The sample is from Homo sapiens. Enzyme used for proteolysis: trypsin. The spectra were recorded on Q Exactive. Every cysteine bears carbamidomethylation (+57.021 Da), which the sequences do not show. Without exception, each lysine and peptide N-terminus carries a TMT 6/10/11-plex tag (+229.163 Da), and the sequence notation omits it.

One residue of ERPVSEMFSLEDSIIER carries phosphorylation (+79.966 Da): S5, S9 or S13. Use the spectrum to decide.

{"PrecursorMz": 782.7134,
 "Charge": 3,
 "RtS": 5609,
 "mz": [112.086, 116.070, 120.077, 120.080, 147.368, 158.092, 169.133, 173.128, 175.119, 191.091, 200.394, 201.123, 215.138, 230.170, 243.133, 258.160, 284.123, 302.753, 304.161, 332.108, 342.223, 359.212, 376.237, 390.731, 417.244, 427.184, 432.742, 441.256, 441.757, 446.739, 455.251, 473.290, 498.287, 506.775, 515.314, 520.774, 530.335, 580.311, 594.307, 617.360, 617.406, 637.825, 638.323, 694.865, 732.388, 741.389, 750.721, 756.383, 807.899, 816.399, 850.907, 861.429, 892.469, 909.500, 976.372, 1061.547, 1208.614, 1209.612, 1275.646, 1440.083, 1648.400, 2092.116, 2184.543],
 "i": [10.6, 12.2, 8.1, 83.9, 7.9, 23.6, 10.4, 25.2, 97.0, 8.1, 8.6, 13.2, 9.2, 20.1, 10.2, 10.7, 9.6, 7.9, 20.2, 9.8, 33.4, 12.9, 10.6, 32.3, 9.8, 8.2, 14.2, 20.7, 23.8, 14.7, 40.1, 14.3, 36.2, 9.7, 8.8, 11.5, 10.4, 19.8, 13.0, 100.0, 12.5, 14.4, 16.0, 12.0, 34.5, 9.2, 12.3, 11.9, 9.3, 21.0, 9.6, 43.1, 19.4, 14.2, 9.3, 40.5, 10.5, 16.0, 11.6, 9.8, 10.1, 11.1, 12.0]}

site: S5 | peptide: ERPVS[+79.9663]EMFSLEDSIIER. Modification at S5 explains y(9) at 1061.547 and y(10) at 1208.614; modification at S9 does not. y(5) at 617.360, y(7) at 861.429 and y(9) at 1061.547 will fit S5 but will not fit S13.

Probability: 99%
Fragment assignments: 112.086: imm R-NH3; 120.080: imm F; 158.092: y(1)-NH3; 173.128: SL-CO internal; 175.119: y(1); 201.123: SL internal; 215.138: LE-CO internal; 230.170: tag ion; 243.133: LE internal; 258.160: b(2)^2; 304.161: y(2); 332.108: EDS internal; 359.212: b(1); 390.731: b(5)-H3PO4^2; 417.244: y(3); 455.251: b(6)-H3PO4^2; 498.287: b(2)-NH3; 515.314: b(2); 520.774: b(7)-H3PO4^2; 594.307: b(8)-H3PO4^2; 617.360: y(5); 637.825: b(9)-H3PO4^2; 638.323: b(9)-H3PO4^2 M+1; 732.388: y(6); 816.399: b(12)-H3PO4^2; 861.429: y(7); 909.500: b(6)-H3PO4; 1061.547: y(9); 1208.614: y(10)